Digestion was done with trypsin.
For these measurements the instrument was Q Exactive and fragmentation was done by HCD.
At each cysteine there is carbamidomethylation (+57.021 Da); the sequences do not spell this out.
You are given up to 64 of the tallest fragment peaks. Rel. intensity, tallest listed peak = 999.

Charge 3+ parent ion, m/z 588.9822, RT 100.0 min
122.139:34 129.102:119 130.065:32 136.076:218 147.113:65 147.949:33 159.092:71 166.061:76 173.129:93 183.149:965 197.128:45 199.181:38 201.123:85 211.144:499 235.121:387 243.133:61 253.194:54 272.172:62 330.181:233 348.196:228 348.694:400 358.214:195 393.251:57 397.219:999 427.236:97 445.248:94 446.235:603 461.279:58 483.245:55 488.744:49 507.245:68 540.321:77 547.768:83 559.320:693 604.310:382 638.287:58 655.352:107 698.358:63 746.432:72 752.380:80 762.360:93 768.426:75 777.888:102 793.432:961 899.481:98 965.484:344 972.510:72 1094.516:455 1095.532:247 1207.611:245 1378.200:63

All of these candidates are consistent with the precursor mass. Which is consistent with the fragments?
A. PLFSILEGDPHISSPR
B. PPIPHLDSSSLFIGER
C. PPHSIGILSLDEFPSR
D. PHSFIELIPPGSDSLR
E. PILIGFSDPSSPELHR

(A)
Matched b and y ions stand at 16 for A, 0 for B, 0 for C, 1 for D and 2 for E.

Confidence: 99%
Marked peaks: {"internal-SI-28": 173.129, "a2": 183.149, "internal-SI": 201.123, "b2": 211.144, "internal-PH": 235.121, "internal-LE": 243.133, "y2": 272.172, "y6^2": 348.694, "b3": 358.214, "y7^2": 397.219, "b4-18": 427.236, "b4": 445.248, "y4": 446.235, "internal-LFSI": 461.279, "y9^2": 483.245, "b5-18": 540.321, "y10^2": 547.768, "y5": 559.320, "y11^2": 604.310, "y7": 793.432, "y9": 965.484, "b9": 972.510, "y10": 1094.516, "y11": 1207.611}